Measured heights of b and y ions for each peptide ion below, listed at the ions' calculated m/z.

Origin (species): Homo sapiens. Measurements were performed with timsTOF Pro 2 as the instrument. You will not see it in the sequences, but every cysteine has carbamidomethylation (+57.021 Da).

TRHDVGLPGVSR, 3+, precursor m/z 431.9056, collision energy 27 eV
- 255.62	270 (b4++)
- 258.15	312 (y5++)
- 258.16	386 (b2)
- 262.15	201 (y2)
- 305.16	238 (b5++)
- 333.67	307 (b6++)
- 343.20	111 (y7++)
- 361.22	296 (y3)
- 390.21	233 (b7++)
- 395.21	127 (b3)
- 418.24	587 (y4)
- 510.24	593 (b4)
- 515.29	1000 (y5)
- 609.31	53 (b5)
- 628.38	127 (y6)
- 666.33	561 (b6)
- 685.40	291 (y7)
- 779.42	58 (b7)
- 784.47	106 (y8)

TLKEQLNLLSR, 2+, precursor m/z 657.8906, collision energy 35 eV
- 375.24	557 (y3)
- 472.28	127 (b4)
- 488.32	607 (y4)
- 602.36	874 (y5)
- 715.45	1000 (y6)
- 843.50	874 (y7)
- 940.55	165 (b8)
- 972.55	696 (y8)
- 1100.64	684 (y9)
- 1213.73	557 (y10)

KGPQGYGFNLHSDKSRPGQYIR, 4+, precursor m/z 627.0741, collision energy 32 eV
- 451.27	333 (y3)
- 475.23	689 (b9++)
- 488.77	712 (y8++)
- 552.82	609 (y9++)
- 600.30	552 (b11++)
- 610.33	1000 (y10++)
- 631.32	126 (b6)
- 653.85	598 (y11++)
- 688.34	621 (b7)
- 701.33	241 (b13++)
- 722.38	402 (y12++)
- 733.40	736 (y6)
- 835.41	138 (b8)
- 835.94	540 (y14++)
- 886.95	264 (b16++)
- 949.45	138 (b9)
- 1019.52	287 (y17++)
- 1048.03	667 (y18++)
- 1062.54	126 (b10)

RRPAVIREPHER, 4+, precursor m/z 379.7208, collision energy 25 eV
- 304.16	641 (y2)
- 425.28	562 (b7++)
- 441.22	750 (y3)
- 468.75	1000 (y7++)
- 481.30	750 (b4)
- 538.27	938 (y4)
- 538.33	328 (b9++)
- 553.81	609 (y9++)
- 580.37	438 (b5)
- 667.32	891 (y5)
- 693.45	406 (b6)